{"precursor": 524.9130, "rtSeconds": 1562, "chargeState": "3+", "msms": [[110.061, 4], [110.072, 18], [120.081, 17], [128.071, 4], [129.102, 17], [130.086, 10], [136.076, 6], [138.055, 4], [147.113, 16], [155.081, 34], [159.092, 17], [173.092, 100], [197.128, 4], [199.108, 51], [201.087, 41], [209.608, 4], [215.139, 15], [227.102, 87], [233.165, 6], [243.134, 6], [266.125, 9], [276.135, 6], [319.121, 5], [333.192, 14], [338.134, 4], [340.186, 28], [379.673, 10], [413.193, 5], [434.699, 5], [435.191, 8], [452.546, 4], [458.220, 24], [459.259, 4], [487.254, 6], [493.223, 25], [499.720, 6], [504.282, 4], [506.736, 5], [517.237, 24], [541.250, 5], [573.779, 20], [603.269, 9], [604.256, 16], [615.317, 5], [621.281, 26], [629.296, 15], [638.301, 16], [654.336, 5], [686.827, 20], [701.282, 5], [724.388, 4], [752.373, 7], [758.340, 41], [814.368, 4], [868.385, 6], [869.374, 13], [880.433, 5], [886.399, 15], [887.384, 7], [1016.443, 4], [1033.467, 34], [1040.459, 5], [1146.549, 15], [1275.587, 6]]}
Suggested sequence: AEPEIFQHQC(cam)WK, 99%
Modified residues: carbamidomethylation on C10; Molecular formula: C71H101N19O20S; Bonds covered: 10 of 11; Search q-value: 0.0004; Order not shown by the fragments: A1-E2
Peak identities:
173.092  a2
227.102  int. EP
199.108  int. EP-CO
758.340  y5
201.087  b2
1033.467  y7
340.186  int. PEI
621.281  y4
493.223  y3
458.220  y10 3+
517.237  y7 2+
686.827  y10 2+
573.779  y8 2+
110.072  imm. H
129.102  y1-H2O
159.092  imm. W
120.081  imm. F
604.256  y4-NH3
638.301  y9 2+
147.113  y1
886.399  y6
629.296  y9-H2O 2+
1146.549  y8
215.139  int. EI-CO
333.192  y2
869.374  y6-NH3
379.673  y5 2+
130.086  y1-NH3
603.269  y4-H2O
266.125  int. QH
435.191  y6-NH3 2+
752.373  int. PEIFQH
243.134  int. EI
1275.587  y9
276.135  int. FQ
487.254  int. PEIF
541.250  int. FQHQ
615.317  int. PEIFQ
413.193  int. FQH
1016.443  y7-NH3

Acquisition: The sample comes from Ursus arctos arctos. Sample details: material: blood plasma (EDTA); extract: 50K MWCO filter permeate. The digestion used trypsin. MS2 spectra: HCD, acquired on Q Exactive HF.